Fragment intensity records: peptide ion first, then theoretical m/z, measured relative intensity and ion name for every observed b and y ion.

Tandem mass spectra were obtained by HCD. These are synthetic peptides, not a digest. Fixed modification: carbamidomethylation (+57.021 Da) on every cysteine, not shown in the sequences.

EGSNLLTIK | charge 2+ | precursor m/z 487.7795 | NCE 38
147.113  100 <y1+>
187.071  7 <b2+>
260.197  59 <y2+>
361.245  77 <y3+>
474.329  59 <y4+>
587.413  30 <y5+>
701.456  11 <y6+>
788.488  6 <y7+>
845.509  6 <y8+>

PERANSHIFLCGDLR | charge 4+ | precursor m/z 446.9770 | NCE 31
175.119  13 <y1+>
227.103  1 <b2+>
264.796  1 <b7+++>
288.203  74 <y2+>
302.491  2 <b8+++>
310.645  5 <y5++>
351.514  4 <b9+++>
367.187  1 <y6++>
396.691  100 <b7++>
403.230  9 <y3+>
453.233  77 <b8++>
454.241  9 <b4+>
460.251  38 <y4+>
526.767  46 <b9++>
563.283  2 <y14+++>
568.284  2 <b5+>
583.309  16 <b10++>
620.282  41 <y5+>
655.316  5 <b6+>
733.366  14 <y6+>
792.375  18 <b7+>
880.435  3 <y7+>
905.459  2 <b8+>

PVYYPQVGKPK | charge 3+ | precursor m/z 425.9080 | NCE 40
147.113  18 <y1+>
197.128  79 <b2+>
244.166  100 <y2+>
360.192  87 <b3+>
372.261  4 <y3+>
377.235  7 <y7++>
429.282  28 <y4+>
523.255  38 <b4+>
528.350  23 <y5+>
620.308  4 <b5+>
656.409  4 <y6+>
753.462  6 <y7+>

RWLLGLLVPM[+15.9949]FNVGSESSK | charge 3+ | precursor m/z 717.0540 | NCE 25
370.234  3 <b6++>
426.776  11 <b7++>
476.311  3 <b8++>
594.273  6 <y6+>
599.774  100 <y11++>
626.377  2 <b5+>
649.308  5 <y12++>
693.341  3 <y7+>
739.461  20 <b6+>
778.445  2 <b13++>
807.384  3 <y8+>
852.545  40 <b7+>
951.614  60 <b8+>
954.453  8 <y9+>
1002.025  3 <b18++>
1101.488  3 <y10+>
1198.541  42 <y11+>

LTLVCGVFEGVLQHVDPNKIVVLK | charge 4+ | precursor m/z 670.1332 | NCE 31
147.113  13 <y1+>
215.139  60 <b2+>
260.197  13 <y2+>
328.223  16 <b3+>
359.265  10 <y3+>
427.292  14 <b4+>
455.808  58 <y8++>
458.334  7 <y4+>
501.640  2 <y13+++>
553.670  5 <y15+++>
562.856  3 <y10++>
571.418  8 <y5+>
587.322  4 <b5+>
631.385  13 <y11++>
644.344  8 <b6+>
645.707  21 <y17+++>
678.730  3 <y18+++>
695.414  8 <y12++>
697.737  11 <y19+++>
699.513  3 <y6+>
743.412  12 <b7+>
751.080  67 <y20+++>
751.956  29 <y13++>
784.103  9 <y21+++>
801.490  10 <y14++>
821.798  4 <y22+++>
830.001  88 <y15++>
884.459  3 <b16++>
894.523  50 <y16++>
910.608  17 <y8+>
968.057  100 <y17++>
1017.591  14 <y18++>
1019.523  15 <b9+>
1025.635  5 <y9+>
1046.102  43 <y19++>
1124.704  5 <y10+>
1126.117  25 <y20++>
1175.651  5 <y21++>
1261.763  5 <y11+>

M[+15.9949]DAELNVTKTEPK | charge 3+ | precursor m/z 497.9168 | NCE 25
147.113  7 <y1+>
244.166  87 <y2+>
263.070  35 <b2+>
301.679  2 <y5++>
334.107  12 <b3+>
352.203  9 <y6++>
401.737  9 <y7++>
458.759  43 <y8++>
463.149  9 <b4+>
474.256  16 <y4+>
515.301  64 <y9++>
576.233  4 <b5+>
579.822  52 <y10++>
602.351  13 <y5+>
615.340  100 <y11++>
624.792  4 <b11++>
672.854  58 <y12++>
690.276  8 <b6+>
703.398  32 <y6+>
789.345  4 <b7+>
802.467  4 <y7+>
916.510  9 <y8+>

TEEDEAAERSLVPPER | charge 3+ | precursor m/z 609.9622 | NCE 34
175.119  35 <y1+>
231.098  35 <b2+>
249.637  7 <y4++>
360.140  3 <b3+>
401.214  5 <y3+>
477.280  10 <y8++>
498.267  42 <y4+>
541.801  3 <y9++>
577.320  19 <y10++>
597.336  7 <y5+>
612.838  26 <y11++>
677.360  40 <y12++>
714.336  4 <b13++>
734.873  40 <y13++>
799.394  100 <y14++>
863.916  13 <y15++>

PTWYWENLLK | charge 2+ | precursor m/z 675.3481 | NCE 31
147.113  29 <y1+>
199.108  82 <b2+>
260.197  23 <y2+>
373.281  7 <y3+>
385.187  26 <b3+>
483.258  3 <y7++>
487.324  22 <y4+>
548.250  11 <b4+>
576.298  7 <y8++>
616.366  29 <y5+>
802.446  79 <y6+>
863.372  6 <b6+>
965.509  100 <y7+>
977.415  9 <b7+>
1090.499  5 <b8+>
1151.588  90 <y8+>
1252.636  54 <y9+>

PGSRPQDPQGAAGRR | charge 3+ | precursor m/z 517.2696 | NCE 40
155.081  5 <b2+>
175.119  25 <y1+>
230.143  2 <y4++>
242.114  1 <b3+>
265.662  2 <y5++>
294.172  5 <y6++>
312.167  4 <b6++>
358.202  4 <y7++>
369.680  11 <b7++>
388.242  1 <y3+>
398.215  19 <b4+>
406.728  100 <y8++>
418.206  1 <b8++>
459.279  3 <y4+>
482.236  2 <b9++>
495.267  1 <b5+>
530.316  2 <y5+>
576.797  4 <y11++>
587.337  10 <y6+>
623.326  4 <b6+>
688.345  2 <b14++>
698.364  6 <y13++>
715.396  4 <y7+>
726.874  2 <y14++>
738.353  48 <b7+>
812.449  3 <y8+>

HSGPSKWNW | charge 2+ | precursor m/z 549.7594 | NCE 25
205.097  20 <y1+>
225.098  100 <b2+>
282.120  10 <b3+>
317.161  2 <y4++>
319.140  34 <y2+>
390.693  8 <b7++>
447.714  45 <b8++>
466.204  9 <b5+>
481.230  2 <y8++>
505.219  7 <y3+>
594.299  23 <b6+>
633.314  9 <y4+>
780.379  17 <b7+>
817.399  16 <y6+>
874.421  76 <y7+>
894.422  14 <b8+>
961.453  71 <y8+>

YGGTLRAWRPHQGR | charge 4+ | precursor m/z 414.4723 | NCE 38
175.119  45 <y1+>
232.140  7 <y2+>
249.133  9 <y4++>
297.659  12 <y5++>
354.526  4 <b9+++>
360.195  23 <b7++>
360.199  23 <y3+>
375.710  3 <y6++>
426.243  6 <y10+++>
468.749  10 <y7++>
478.932  9 <y12+++>
497.258  18 <y4+>
497.940  100 <y13+++>
504.268  37 <y8++>
531.286  6 <b9++>
594.311  55 <y5+>